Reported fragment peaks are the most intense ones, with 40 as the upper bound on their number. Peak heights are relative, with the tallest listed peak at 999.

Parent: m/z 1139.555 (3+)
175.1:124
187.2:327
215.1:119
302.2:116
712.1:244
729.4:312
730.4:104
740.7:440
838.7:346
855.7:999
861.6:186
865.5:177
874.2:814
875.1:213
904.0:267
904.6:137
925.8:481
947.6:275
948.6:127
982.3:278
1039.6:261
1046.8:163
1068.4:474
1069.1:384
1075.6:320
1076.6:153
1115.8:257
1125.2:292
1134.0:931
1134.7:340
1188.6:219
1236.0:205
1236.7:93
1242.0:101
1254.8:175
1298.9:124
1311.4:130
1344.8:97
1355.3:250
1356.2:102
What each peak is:
- y1 +R, 175.1
- y6, 729.4
- y8 +SM, 947.6
- y9 +Q, 1075.6
- y10 +L, 1188.6
- y12++ +PH, 712.1
- y13++ +G, 740.7
- y15++ +PV, 838.7
- y16++ +A, 874.2
- y22++, 1242.0
- y23++ +N, 1298.9
- y24++ +L, 1355.3
- y24+++, 904.0
- y28+++, 1039.6
- y29+++ +S, 1068.4
- b2 +TL, 215.1
- b3 +S, 302.2
- b20++, 1046.8
- b23++ +HLQ, 1236.0
- b25++ +SM, 1344.8
- a2, 187.2
- parent-H2O+++, 1134.0
- y6 13C, 730.4
- y8 13C, 948.6
- y9 13C, 1076.6
Candidate sequences:
* TLSFGSDLNYATREDAPVGPHLQSMPSEQIR: 0.99
Chemical formula: C147H230N42O50S
Calculated mass: 3415.6467 Da
Bond coverage: 15 of 30
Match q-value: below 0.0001
Organism: Mus musculus
Order not shown by the fragments: T1-L2, F4-D7, Y10-D15, P17-V18, S24-M25, P26-I30

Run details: The sample under study is from Mus musculus. Sample conditions: strain: TX1072 female embryonic stem cell line or derived clone; material: embryonic stem cell nuclear extract; extract: anti-FLAG immunoprecipitation, on-bead digest. Digestion was done with trypsin. Instrument used: Orbitrap Fusion. Fragmentation used: HCD. Expect fragment mass errors of up to 0.5 m/z.